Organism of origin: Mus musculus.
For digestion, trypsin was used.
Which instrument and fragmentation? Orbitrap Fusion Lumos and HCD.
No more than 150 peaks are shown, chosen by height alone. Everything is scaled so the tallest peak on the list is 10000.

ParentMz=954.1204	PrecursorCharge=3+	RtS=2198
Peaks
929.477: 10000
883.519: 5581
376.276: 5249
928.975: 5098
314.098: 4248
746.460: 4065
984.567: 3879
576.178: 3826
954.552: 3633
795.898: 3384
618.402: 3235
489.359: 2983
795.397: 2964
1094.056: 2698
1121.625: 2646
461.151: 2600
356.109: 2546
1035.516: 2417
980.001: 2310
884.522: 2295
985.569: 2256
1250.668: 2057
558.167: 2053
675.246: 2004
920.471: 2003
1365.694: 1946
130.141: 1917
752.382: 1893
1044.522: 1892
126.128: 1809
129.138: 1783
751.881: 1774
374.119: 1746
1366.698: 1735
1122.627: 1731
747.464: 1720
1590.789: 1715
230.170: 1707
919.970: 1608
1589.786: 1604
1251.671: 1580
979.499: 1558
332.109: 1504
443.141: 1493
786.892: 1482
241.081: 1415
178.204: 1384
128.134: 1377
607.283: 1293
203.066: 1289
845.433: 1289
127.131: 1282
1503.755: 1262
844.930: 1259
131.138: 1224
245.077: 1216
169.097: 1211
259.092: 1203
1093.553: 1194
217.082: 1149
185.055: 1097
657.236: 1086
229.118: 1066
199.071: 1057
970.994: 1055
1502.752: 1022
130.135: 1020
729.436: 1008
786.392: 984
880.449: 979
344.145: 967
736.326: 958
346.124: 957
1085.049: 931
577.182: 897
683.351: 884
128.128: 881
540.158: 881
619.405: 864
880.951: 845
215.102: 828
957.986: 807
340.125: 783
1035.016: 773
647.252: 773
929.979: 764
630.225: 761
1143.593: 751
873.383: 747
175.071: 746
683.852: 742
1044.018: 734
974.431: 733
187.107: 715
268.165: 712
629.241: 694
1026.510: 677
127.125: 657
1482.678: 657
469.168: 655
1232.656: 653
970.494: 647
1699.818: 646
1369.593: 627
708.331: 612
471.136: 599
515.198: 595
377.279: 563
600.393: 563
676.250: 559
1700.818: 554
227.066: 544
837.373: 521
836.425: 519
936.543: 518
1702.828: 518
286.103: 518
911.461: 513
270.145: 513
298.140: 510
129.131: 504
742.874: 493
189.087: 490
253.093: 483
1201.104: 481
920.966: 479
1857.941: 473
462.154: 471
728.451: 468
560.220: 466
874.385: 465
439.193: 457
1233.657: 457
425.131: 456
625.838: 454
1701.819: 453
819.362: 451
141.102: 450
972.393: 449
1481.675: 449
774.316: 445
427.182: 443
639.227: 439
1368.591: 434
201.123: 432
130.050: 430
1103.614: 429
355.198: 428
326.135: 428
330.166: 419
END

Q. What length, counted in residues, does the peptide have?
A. Residue count: 23.

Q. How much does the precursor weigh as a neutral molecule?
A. 2859.339 Da, which is the difference m/z − 1.00728 multiplied by 3.

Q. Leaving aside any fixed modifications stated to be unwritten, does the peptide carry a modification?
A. Yep: a TMT 6/10/11-plex tag on K23.

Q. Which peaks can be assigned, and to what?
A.
| m/z | ion |
|---|---|
| 376.276 | y1 +K[TMT6plex] |
| 489.359 | y2 +I |
| 618.402 | y3 +E |
| 746.460 | y4 +Q |
| 883.519 | y5 +H |
| 984.567 | y6 +T |
| 1121.625 | y7 +H |
| 1250.668 | y8 +E |
| 625.838 | y8++ |
| 1365.694 | y9 +D |
| 683.351 | y9++ |
| 1502.752 | y10 +H |
| 751.881 | y10++ |
| 1589.786 | y11 +S |
| 795.397 | y11++ |
| 844.930 | y12++ +V |
| 880.449 | y13++ +A |
| 928.975 | y14++ +P |
| 979.499 | y15++ +T |
| 1044.018 | y16++ +E |
| 1093.553 | y17++ +V |
| 203.066 | b2 +DS |
| 332.109 | b3 +E |
| 461.151 | b4 +E |
| 576.178 | b5 +D |
| 675.246 | b6 +V |
| 774.316 | b7 +V |
| 600.393 | y3-H2O |
| 728.451 | y4-H2O |
| 729.436 | y4-NH3 |
| 1103.614 | y7-H2O |
| 1232.656 | y8-H2O |
| 742.874 | y10-H2O++ |
| 786.392 | y11-H2O++ |
| 836.425 | y12-NH3++ |
| 919.970 | y14-H2O++ |
| 920.471 | y14-NH3++ |
| 970.494 | y15-H2O++ |
| 970.994 | y15-NH3++ |
| 1035.016 | y16-H2O++ |
| 1035.516 | y16-NH3++ |
| 1085.049 | y17-NH3++ |
| 185.055 | b2-H2O |
| 314.098 | b3-H2O |
| 443.141 | b4-H2O |
| 558.167 | b5-H2O |
| 657.236 | b6-H2O |
| 175.071 | a2 |
| 647.252 | a6 |
| 141.102 | internal-PA-CO |
| 169.097 | internal-PA |
| 187.107 | internal-VS |
| 189.087 | internal-SE-CO |
| 199.071 | internal-SE-H2O |
| 201.123 | internal-VE-CO |
| 215.102 | internal-DV |
| 217.082 | internal-SE |
| 227.066 | internal-ED-H2O |
| 229.118 | internal-VE |
| 241.081 | internal-EE-H2O |
| 245.077 | internal-ED |
| 253.093 | internal-HD |
| 259.092 | internal-EE |
| 268.165 | internal-PAV |
| 270.145 | internal-TPA |
| 326.135 | internal-EDV-H2O |
| 330.166 | internal-VET |
| 340.125 | internal-SHD |
| 344.145 | internal-EDV |
| 346.124 | internal-SEE |
| 355.198 | internal-PAVS |
| 356.109 | internal-EED-H2O |
| 374.119 | internal-EED |
| 439.193 | internal-VSHD |
| 469.168 | internal-SHDE |
| 607.283 | internal-PAVSHD |
| 230.170 | whole tag |
| 126.128 | reporter |
| 127.125 | reporter |
| 127.131 | reporter |
| 128.128 | reporter |
| 128.134 | reporter |
| 129.131 | reporter |
| 129.138 | reporter |
| 130.135 | reporter |
| 130.141 | reporter |
| 131.138 | reporter |
| 377.279 | y1 isotope |
| 462.154 | b4 isotope |
| 577.182 | b5 isotope |
| 619.405 | y3 isotope |
| 676.250 | b6 isotope |
| 683.852 | y9++ isotope |
| 747.464 | y4 isotope |
| 752.382 | y10++ isotope |
| 786.892 | y11-H2O++ isotope |
| 795.898 | y11++ isotope |
| 845.433 | y12++ isotope |
| 880.951 | y13++ isotope |
| 884.522 | y5 isotope |
| 920.966 | y14-NH3++ isotope |
| 929.477 | y14++ isotope |
| 929.979 | y14++ 2nd isotope |
| 980.001 | y15++ isotope |
| 985.569 | y6 isotope |
| 1094.056 | y17++ isotope |
| 1122.627 | y7 isotope |
| 1233.657 | y8-H2O isotope |
| 1251.671 | y8 isotope |
| 1366.698 | y9 isotope |
| 1503.755 | y10 isotope |
| 1590.789 | y11 isotope |

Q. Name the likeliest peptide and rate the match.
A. DSEEDVVETPAVSHDEHTHQEIK[TMT6plex]
Probability: 99%

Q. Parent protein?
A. Lipoamide acyltransferase component of branched-chain alpha-keto acid dehydrogenase complex, mitochondrial (Dbt, P53395), residues 145 to 167.

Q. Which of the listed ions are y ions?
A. y1, y2, y3, y4, y5, y6, y7, y8, y9, y10, y11, y12, y13, y14, y15, y16 and y17.

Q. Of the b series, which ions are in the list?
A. b2, b3, b4, b5, b6 and b7.

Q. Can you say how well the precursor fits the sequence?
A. Error +1.1 ppm vs. calculated m/z 954.1193.